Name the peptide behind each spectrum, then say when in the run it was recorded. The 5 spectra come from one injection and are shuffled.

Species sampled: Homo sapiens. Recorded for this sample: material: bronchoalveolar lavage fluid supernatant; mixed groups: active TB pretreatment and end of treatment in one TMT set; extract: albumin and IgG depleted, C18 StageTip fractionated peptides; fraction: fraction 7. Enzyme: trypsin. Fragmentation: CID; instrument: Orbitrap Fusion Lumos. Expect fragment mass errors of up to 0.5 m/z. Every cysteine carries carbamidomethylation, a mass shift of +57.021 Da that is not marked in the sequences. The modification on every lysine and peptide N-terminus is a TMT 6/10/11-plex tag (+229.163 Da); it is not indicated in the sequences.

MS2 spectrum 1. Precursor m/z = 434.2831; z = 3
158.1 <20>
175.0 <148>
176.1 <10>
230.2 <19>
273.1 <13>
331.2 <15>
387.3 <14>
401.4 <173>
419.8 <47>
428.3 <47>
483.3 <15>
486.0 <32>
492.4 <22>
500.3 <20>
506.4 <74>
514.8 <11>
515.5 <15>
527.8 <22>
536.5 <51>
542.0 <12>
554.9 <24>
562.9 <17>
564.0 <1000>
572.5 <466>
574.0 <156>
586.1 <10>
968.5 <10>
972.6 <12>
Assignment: TIKPLDR 98%
Interpreted peaks:
mz,ion
175.0,y1+
401.4,b3++
428.3,precursor-H2O+++
486.0,y6++
500.3,y4+
506.4,b5++
554.9,b6-H2O++
564.0,b6++
Eluted at 44.5 min

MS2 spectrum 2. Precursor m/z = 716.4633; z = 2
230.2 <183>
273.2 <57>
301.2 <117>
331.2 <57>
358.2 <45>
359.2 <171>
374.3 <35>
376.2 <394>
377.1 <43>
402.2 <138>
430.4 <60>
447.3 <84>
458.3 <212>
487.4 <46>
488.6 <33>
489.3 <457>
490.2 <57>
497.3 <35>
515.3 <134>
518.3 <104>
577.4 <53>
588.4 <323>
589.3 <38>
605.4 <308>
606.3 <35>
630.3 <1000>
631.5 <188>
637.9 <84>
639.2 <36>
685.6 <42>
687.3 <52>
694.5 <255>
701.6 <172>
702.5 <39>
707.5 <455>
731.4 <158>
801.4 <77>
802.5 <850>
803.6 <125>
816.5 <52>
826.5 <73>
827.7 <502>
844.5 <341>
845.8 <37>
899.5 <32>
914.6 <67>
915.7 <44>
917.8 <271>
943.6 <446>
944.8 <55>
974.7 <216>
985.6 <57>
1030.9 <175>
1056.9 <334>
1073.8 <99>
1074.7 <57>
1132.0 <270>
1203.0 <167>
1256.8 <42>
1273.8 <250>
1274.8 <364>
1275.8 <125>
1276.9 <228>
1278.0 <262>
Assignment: ATLDTLVLK 99%
Interpreted peaks:
mz,ion
273.2,a1+
301.2,b1+
358.2,y1-H2O+
359.2,y1-NH3+
374.3,a2+
376.2,y1+
377.1,y1+ 13C
402.2,b2+
487.4,a3+
489.3,y2+
490.2,y2+ 13C
497.3,b3-H2O+
515.3,b3+
588.4,y3+
589.3,y3+ 13C
630.3,b4+
631.5,b4+ 13C
701.6,y4+
702.5,y4+ 13C
707.5,precursor-H2O++
731.4,b5+
802.5,y5+
803.6,y5+ 13C
816.5,a6+
826.5,b6-H2O+
844.5,b6+
899.5,y6-H2O+
917.8,y6+
943.6,b7+
944.8,b7+ 13C
1030.9,y7+
1056.9,b8+
1132.0,y8+
Eluted at 82.0 min

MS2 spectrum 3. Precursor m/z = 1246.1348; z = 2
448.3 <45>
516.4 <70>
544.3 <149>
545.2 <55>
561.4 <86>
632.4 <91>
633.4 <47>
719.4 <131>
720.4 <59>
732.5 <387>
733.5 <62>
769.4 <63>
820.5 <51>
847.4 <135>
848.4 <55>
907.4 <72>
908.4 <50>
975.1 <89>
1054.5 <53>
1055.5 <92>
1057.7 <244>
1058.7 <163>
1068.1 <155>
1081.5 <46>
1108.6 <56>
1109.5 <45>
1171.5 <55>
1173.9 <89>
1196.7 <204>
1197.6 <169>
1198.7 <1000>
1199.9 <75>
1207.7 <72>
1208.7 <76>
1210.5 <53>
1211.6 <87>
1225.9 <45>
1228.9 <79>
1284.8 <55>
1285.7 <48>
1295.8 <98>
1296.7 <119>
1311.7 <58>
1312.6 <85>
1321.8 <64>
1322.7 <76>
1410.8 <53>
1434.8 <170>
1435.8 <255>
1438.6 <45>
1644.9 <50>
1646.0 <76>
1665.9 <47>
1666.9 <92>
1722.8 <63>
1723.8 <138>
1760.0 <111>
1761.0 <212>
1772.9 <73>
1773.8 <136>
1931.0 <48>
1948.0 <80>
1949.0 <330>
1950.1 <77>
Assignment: QWPQGPSAVDAAFSWEEK 99%
Interpreted peaks:
mz,ion
516.4,a2+
544.3,b2+
545.2,b2+ 13C
732.5,y11-H2O++
769.4,b4+
820.5,y4+
907.4,y5+
908.4,y5+ 13C
1054.5,y6+
1081.5,b8+
1108.6,y7-NH3+
1109.5,y7-NH3+ 13C
1196.7,y8+
1197.6,y8+ 13C
1295.8,b10+
1311.7,y9+
1410.8,y10+
1665.9,y13+
1722.8,y14+
1931.0,y16-NH3+
1948.0,y16+
Eluted at 94.4 min

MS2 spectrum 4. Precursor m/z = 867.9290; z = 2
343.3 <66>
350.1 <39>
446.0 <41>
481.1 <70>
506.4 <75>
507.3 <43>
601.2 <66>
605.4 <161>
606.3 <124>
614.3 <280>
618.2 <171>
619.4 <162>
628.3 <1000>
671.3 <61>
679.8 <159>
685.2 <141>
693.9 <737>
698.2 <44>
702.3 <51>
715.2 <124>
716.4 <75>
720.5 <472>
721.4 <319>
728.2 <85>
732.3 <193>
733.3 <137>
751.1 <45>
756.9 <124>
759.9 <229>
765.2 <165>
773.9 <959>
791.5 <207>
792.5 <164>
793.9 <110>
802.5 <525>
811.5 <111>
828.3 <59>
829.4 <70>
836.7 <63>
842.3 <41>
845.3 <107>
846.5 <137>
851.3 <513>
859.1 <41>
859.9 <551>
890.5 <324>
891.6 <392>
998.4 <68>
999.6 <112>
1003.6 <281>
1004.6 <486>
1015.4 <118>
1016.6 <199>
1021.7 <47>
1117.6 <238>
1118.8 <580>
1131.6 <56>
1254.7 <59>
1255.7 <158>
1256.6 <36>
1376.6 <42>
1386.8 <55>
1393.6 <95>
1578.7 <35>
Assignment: IYVDAVINHMCGN 99%
Interpreted peaks:
mz,ion
343.3,b1+
350.1,y3+
481.1,y4+
506.4,b2+
601.2,y5-NH3+
605.4,b3+
618.2,y5+
693.9,b10++
702.3,b4-H2O+
715.2,y6-NH3+
716.4,y6-NH3+ 13C
720.5,b4+
732.3,y6+
791.5,b5+
828.3,y7-NH3+
845.3,y7+
859.1,precursor-H2O++
859.9,precursor-NH3++
890.5,b6+
998.4,y9-NH3+
1003.6,b7+
1015.4,y9+
1117.6,b8+
1254.7,b9+
Eluted at 88.9 min

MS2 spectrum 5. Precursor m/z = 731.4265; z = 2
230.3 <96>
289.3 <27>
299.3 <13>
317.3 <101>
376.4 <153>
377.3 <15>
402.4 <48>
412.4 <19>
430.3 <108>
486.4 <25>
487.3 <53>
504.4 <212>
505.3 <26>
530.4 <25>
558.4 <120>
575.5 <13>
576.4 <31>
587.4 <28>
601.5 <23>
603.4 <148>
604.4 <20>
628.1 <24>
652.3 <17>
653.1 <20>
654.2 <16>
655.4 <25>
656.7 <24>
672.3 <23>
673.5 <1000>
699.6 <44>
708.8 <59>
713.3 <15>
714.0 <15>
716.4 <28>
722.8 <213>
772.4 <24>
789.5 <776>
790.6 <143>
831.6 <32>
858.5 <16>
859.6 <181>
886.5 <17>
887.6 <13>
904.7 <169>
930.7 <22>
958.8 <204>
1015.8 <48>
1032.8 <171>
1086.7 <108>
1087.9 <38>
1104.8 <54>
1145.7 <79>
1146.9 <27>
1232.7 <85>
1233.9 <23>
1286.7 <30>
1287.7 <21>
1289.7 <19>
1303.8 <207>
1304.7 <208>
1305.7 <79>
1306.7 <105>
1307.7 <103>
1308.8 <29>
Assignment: SIQDWVQK 99%
Interpreted peaks:
mz,ion
289.3,a1+
317.3,b1+
376.4,y1+
377.3,y1+ 13C
402.4,a2+
412.4,b2-H2O+
430.3,b2+
486.4,y2-H2O+
487.3,y2-NH3+
504.4,y2+
505.3,y2+ 13C
530.4,a3+
558.4,b3+
603.4,y3+
604.4,y3+ 13C
655.4,b4-H2O+
673.5,b4+
722.8,precursor-H2O++
772.4,y4-NH3+
789.5,y4+
790.6,y4+ 13C
831.6,a5+
859.6,b5+
904.7,y5+
930.7,a6+
958.8,b6+
1032.8,y6+
1086.7,b7+
1087.9,b7+ 13C
1145.7,y7+
Eluted at 72.8 min